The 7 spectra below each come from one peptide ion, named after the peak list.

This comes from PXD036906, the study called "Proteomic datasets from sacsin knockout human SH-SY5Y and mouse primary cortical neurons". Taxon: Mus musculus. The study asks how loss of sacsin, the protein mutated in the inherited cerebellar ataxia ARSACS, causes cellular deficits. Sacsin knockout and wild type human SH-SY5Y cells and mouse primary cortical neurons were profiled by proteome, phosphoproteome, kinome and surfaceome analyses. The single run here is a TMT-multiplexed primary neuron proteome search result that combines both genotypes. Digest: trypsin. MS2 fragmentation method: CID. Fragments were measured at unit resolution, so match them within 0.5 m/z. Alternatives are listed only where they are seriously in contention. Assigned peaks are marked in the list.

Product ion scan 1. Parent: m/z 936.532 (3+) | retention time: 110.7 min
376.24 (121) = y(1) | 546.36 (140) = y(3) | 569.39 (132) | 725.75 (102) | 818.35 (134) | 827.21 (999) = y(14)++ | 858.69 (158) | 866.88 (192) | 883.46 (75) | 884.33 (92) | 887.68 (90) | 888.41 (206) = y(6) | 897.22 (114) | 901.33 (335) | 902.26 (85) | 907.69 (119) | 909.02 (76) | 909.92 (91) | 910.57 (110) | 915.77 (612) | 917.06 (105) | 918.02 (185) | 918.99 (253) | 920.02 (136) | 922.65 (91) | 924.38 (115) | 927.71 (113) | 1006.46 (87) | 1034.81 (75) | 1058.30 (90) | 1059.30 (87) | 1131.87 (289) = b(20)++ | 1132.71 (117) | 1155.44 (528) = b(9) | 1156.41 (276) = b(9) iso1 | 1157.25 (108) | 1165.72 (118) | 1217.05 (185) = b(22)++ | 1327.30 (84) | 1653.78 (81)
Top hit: [TMT6plex]-TVEPPESSVPPVTSIGIDNLGLK[TMT6plex] - probable, 90%

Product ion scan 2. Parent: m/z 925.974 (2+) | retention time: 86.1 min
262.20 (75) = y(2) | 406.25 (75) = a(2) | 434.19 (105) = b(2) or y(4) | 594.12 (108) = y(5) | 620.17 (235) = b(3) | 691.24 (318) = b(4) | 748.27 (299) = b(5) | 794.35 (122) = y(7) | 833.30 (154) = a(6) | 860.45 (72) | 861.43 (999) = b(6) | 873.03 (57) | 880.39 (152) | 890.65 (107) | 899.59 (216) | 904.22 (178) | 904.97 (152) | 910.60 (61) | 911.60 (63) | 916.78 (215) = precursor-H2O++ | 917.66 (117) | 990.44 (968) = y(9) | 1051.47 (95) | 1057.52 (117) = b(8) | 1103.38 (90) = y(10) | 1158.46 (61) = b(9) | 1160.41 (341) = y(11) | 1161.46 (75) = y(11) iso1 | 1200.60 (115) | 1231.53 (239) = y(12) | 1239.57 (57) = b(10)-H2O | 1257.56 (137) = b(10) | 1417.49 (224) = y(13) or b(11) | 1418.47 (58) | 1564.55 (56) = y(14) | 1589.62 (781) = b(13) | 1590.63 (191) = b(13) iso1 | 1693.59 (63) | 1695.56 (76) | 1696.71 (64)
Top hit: [TMT6plex]-GFWAGLPVTVC[Carbamidomethyl]GDSR - confident, 99%

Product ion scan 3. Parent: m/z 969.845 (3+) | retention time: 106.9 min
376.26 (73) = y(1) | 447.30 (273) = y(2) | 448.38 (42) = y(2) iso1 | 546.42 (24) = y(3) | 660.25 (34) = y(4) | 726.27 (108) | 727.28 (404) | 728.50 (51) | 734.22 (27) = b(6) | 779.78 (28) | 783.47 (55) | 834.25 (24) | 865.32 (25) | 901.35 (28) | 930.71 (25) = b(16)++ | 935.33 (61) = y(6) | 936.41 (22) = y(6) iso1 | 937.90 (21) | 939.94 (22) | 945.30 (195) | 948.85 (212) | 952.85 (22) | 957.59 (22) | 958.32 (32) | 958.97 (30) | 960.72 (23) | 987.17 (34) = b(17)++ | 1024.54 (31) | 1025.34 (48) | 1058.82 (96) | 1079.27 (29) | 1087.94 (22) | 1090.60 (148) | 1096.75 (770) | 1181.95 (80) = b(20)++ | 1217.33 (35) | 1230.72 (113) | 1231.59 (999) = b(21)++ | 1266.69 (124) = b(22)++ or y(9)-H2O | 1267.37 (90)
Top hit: [Acetyl]-TSFQEVQLQTSNFAHVIFQNVAK[TMT6plex] - probable, 90%

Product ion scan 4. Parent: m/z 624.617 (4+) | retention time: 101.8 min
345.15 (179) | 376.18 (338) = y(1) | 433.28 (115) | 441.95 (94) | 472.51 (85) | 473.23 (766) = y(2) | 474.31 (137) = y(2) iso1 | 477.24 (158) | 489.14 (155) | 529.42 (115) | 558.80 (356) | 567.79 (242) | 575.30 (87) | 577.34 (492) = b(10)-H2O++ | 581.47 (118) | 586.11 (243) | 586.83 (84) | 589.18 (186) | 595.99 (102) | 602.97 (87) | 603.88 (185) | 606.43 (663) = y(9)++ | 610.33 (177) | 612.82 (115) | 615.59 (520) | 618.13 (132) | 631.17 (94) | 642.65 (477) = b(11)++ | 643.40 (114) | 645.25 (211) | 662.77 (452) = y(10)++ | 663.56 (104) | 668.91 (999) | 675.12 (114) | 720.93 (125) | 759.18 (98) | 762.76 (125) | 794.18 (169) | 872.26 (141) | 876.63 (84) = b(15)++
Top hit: [TMT6plex]-LGLQDGSASLLPEQLLSAPK[TMT6plex] - probable, 90%

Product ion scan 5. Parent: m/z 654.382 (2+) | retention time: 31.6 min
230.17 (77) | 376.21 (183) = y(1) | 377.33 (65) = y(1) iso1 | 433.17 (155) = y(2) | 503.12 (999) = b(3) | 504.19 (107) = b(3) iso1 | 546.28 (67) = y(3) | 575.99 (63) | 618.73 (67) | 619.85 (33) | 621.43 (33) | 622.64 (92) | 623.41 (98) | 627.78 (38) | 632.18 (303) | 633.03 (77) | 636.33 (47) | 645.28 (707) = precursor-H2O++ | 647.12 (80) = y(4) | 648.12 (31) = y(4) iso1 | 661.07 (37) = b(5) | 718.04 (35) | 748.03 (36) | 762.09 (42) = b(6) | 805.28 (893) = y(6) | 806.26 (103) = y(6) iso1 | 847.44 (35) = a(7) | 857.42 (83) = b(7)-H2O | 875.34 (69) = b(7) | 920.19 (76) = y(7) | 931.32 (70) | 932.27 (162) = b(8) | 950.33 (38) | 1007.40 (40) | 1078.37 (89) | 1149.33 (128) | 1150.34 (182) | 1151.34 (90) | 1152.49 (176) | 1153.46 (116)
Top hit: [TMT6plex]-GTDGTTLGK[TMT6plex] - confident, 99%

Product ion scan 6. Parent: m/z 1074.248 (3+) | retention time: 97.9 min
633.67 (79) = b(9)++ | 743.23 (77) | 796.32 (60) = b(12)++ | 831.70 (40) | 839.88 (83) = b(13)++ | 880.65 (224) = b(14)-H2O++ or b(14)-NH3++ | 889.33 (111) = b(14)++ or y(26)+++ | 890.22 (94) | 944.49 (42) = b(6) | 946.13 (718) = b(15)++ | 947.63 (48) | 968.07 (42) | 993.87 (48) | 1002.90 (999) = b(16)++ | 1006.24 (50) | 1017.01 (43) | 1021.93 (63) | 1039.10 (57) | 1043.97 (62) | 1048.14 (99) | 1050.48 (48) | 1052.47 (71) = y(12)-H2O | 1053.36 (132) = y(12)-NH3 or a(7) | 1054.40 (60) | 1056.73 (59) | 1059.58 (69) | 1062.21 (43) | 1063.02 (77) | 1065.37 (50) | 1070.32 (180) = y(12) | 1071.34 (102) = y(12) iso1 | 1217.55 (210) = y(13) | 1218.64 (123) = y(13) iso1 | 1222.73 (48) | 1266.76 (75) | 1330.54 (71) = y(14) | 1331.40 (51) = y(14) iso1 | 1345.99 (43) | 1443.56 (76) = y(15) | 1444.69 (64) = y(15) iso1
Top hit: [TMT6plex]-NVLC[Carbamidomethyl]VEHGQPVESVLLFPSGGLLVSAGGR - probable, 90%

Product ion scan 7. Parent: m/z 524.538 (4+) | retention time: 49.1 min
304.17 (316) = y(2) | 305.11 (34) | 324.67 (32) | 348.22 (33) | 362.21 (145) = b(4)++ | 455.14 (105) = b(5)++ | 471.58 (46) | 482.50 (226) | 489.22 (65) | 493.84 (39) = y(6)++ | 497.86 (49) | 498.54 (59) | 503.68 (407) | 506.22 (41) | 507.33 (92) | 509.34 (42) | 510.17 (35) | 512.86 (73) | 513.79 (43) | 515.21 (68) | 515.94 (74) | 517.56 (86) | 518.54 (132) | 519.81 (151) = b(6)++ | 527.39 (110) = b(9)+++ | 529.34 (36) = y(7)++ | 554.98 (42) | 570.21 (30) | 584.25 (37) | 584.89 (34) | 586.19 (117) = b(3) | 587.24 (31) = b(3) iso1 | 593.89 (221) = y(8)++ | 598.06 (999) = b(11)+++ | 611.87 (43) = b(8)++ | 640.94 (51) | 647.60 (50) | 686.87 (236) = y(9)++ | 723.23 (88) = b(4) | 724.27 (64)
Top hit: [TMT6plex]-DIQHWEALK[TMT6plex]PDER - confident, 99%